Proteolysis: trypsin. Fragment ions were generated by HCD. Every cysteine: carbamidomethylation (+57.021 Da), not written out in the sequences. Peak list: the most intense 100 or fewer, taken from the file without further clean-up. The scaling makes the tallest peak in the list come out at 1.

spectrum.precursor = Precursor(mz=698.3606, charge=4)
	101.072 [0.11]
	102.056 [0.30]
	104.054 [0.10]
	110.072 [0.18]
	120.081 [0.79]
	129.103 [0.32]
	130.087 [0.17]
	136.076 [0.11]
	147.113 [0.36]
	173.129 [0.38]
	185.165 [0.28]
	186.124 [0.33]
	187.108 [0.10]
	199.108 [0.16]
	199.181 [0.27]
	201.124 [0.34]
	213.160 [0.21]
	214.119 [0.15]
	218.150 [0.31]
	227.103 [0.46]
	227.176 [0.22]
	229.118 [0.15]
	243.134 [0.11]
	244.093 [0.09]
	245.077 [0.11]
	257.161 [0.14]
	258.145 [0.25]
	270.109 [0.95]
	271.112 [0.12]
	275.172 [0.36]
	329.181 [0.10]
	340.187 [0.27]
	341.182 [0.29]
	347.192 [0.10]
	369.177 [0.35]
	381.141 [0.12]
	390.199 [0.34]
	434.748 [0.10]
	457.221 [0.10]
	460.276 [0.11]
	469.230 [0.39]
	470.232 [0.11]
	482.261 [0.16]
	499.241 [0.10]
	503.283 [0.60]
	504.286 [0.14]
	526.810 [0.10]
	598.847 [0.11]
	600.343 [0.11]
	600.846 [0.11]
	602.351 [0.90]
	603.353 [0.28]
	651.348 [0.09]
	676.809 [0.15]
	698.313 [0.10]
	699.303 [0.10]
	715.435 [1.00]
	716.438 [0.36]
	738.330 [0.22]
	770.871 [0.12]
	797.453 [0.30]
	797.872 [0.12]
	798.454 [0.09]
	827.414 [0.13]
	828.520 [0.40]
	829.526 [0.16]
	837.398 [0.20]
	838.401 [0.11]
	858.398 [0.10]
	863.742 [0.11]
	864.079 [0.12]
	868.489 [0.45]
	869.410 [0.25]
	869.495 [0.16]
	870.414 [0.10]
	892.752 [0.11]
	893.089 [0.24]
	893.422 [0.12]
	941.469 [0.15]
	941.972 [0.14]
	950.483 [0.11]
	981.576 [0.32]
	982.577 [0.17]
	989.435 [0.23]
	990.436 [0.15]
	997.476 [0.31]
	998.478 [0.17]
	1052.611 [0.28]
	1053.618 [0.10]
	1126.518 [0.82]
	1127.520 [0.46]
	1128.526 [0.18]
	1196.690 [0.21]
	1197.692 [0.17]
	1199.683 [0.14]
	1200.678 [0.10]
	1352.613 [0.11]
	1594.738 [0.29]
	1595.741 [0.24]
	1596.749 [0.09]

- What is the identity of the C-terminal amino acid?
  It is lysine (K).

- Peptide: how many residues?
  25 amino acid residues.

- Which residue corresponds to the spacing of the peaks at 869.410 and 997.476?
  It works out to 128.066, which fits glutamine (Q) (residue mass 128.059).

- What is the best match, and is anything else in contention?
  * ILFHGEGDQEPELEPGDVIIVLDQK (99%)

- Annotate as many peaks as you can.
  715.435 → y6
270.109 → PGD internal
602.351 → y5
1126.518 → b10
120.081 → imm F
503.283 → y4
227.103 → EP internal
1127.520 → b10 isotope
828.520 → y7
469.230 → EPEL internal
275.172 → y2
716.438 → y6 isotope
147.113 → y1
369.177 → PGDV internal
390.199 → y3
129.103 → y1-H2O
997.476 → b9
102.056 → imm E
1594.738 → b14
603.353 → y5 isotope
185.165 → VI-CO internal
199.181 → a2
340.187 → PEL internal
869.410 → b8
258.145 → y2-NH3
1595.741 → b14 isotope
227.176 → b2
213.160 → VI internal
1196.690 → y11
837.398 → b15-H2O++
1128.526 → b10 2nd isotope
110.072 → imm H
130.087 → y1-NH3
998.478 → b9 isotope
1197.692 → y11 isotope
829.526 → y7 isotope
199.108 → EP-CO internal
482.261 → PGDVI internal
676.809 → b12++
229.118 → LD internal
504.286 → y4 isotope
257.161 → y2-H2O
271.112 → PGD internal isotope
797.872 → b14++
1352.613 → b12
470.232 → EPEL internal isotope
243.134 → EL internal
101.072 → imm Q
598.847 → y11++
870.414 → b8 isotope
499.241 → b9++
244.093 → DQ internal
1596.749 → b14 2nd isotope
Likely also present: LSDVDRDGMLDDEEFALASHLIEAK/4 at m/z 698.09, with b2 201.124, y2 218.150, y3 347.192, y4 460.276, y7 797.453, b8 858.398, y8 868.489, y9 981.576, b9 989.435, y10 1052.611, y11 1199.683